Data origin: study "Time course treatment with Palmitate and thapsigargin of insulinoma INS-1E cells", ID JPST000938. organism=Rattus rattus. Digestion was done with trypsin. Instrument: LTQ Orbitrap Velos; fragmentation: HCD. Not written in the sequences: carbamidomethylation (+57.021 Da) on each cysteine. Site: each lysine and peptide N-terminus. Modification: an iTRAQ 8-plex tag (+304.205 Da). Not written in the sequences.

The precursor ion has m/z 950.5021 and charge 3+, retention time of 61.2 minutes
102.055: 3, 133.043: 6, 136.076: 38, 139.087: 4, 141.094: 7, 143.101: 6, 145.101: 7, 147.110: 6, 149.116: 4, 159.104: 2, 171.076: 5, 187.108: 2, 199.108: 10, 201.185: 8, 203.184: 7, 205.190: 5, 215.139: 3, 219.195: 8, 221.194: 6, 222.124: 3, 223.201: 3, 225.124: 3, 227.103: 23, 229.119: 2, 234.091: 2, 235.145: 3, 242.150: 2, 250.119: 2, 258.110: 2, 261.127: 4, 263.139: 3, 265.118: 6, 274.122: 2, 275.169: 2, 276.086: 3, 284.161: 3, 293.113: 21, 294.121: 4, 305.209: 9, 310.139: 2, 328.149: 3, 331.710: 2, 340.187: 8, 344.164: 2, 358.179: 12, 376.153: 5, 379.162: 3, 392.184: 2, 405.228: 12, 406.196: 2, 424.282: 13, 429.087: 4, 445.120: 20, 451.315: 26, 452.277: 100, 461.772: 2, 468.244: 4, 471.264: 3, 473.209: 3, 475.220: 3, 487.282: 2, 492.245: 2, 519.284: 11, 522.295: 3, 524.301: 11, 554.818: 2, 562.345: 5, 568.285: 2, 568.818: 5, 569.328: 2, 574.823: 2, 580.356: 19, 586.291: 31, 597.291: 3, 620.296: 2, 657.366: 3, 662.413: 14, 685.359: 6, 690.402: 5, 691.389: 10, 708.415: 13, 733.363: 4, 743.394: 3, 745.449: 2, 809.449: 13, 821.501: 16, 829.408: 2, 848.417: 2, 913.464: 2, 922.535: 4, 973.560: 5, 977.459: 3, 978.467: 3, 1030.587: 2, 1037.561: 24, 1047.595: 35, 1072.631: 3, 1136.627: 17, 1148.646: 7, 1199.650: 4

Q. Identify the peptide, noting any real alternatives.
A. FPLM[Oxidation]LDVYELCTPELQEK
Conf.: very strong

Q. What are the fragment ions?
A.
- immonium E, 102.055
- immonium C(cam), 133.043
- immonium Y, 136.076
- int. TP, 199.108
- int. PE, 227.103
- int. LD, 229.119
- int. VY-28, 235.145
- int. LQ, 242.150
- int. QE, 258.110
- int. LM[Oxidation], 261.127
- int. VY, 263.139
- int. YE-28, 265.118
- int. LC, 274.122
- int. YE, 293.113
- int. YE isotope, 294.121
- tag ion, 305.209
- int. TPE-18, 310.139
- int. TPE, 328.149
- int. PEL, 340.187
- int. PLM[Oxidation], 358.179
- int. M[Oxidation]LD, 376.153
- int. VYE, 392.184
- int. YEL, 406.196
- a1, 424.282
- y1, 451.315
- b1, 452.277
- int. PELQ, 468.244
- int. PLM[Oxidation]L, 471.264
- int. M[Oxidation]LDV, 475.220
- y6^2, 524.301
- y2-18, 562.345
- y7^2, 574.823
- y2, 580.356
- int. PLM[Oxidation]LD, 586.291
- int. PELQE, 597.291
- b3, 662.413
- int. PLM[Oxidation]LDV, 685.359
- y3-18, 690.402
- y3-17, 691.389
- y3, 708.415
- b4-64, 745.449
- b4, 809.449
- y4, 821.501
- y11-18^2, 848.417
- b5, 922.535
- b6-64, 973.560
- b6, 1037.561
- y6, 1047.595
- b7-64, 1072.631
- b7, 1136.627
- y7, 1148.646

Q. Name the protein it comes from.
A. Ubiquitin carboxyl-terminal hydrolase (Usp14, Q5U2N2, Rattus norvegicus), residues 349 to 366.